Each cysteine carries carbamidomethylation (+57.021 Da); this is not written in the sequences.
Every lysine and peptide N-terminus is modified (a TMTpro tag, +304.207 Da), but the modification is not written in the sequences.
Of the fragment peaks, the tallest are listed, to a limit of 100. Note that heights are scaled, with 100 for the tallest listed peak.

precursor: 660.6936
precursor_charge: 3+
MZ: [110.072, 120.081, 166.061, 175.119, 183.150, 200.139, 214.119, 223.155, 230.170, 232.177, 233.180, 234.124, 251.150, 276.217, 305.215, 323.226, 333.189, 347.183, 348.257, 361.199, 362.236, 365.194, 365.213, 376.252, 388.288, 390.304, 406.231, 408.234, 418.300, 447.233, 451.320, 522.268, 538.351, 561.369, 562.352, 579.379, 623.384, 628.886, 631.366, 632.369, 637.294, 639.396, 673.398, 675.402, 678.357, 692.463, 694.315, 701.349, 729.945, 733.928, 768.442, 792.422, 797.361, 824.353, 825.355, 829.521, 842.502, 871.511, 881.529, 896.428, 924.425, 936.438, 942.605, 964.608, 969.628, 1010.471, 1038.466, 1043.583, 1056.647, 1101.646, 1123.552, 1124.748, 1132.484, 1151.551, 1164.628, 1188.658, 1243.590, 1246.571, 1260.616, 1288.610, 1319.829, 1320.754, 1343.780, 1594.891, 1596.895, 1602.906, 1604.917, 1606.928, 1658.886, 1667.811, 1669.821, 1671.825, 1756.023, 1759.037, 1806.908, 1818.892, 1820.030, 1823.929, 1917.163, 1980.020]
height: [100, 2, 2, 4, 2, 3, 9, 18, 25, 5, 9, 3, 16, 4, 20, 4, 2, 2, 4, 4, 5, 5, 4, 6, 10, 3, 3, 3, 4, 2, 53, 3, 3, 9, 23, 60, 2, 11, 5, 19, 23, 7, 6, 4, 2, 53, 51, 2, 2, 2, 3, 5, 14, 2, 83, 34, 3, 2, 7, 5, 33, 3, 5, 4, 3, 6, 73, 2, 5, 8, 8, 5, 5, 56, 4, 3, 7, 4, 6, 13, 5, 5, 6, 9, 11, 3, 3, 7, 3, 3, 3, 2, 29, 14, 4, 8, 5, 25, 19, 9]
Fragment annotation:
451.320 y1 +K
579.379 y2 +Q
692.463 y3 +I
829.521 y4 +H
942.605 y5 +L
1056.647 y6 +N
1343.780 y9 +GMV
362.236 b1 +G
522.268 b2 +C
637.294 b3 +N(deam)
694.315 b4 +G
825.355 b5 +M
924.425 b6 +V
1038.466 b7 +N
1151.551 b8 +L
1288.610 b9 +H
701.349 b10^2 +I
561.369 y2-18
562.352 y2-17
797.361 a5
896.428 a6
1010.471 a7
1123.552 a8
1260.616 a9
214.119 internal-VN
223.155 internal-LH-28
251.150 internal-LH
365.194 internal-NLH
110.072 imm. H
305.215 whole tag
Match: GCN(deam)GMVNLHIQK (prob. 0.99)
Mods: deamidation on N3
Molecular formula: C72[13C]14H144N20[15N]4O24S2
Precursor error: +0.6 ppm
Matched intensity: 66%
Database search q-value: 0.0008
Protein: CDGSH iron-sulfur domain-containing protein 1 (CISD1, A0A9F2R9L6)
Taxon: Python bivittatus
Residues the ladder does not order: none

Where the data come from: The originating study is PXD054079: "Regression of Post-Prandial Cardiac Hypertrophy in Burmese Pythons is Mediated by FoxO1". The sample was obtained from Python bivittatus. Sample details: material: heart ventricle tissue; mixed: pooled feeding timepoints (TMT multiplex). Proteins were cut into peptides with trypsin. The spectra were recorded on Q Exactive HF-X. Peaks come from MaxQuant's processed lists, in which most multiply charged fragments are given as 1+.